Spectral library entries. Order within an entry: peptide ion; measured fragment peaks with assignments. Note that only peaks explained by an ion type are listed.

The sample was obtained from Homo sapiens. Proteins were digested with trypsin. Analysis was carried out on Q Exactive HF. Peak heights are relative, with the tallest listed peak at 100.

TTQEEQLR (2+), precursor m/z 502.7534
74.061 76 a_1
84.045 62 imm. E-H2O
86.097 60 imm. L/I
101.071 59 imm. Q
102.055 23 imm. E
158.092 30 y_1-NH3
175.105 24 a_2
175.121 100 y_1
185.092 38 b_2-H2O
203.102 21 b_2
545.306 35 y_4
674.343 36 y_5
How sure: confident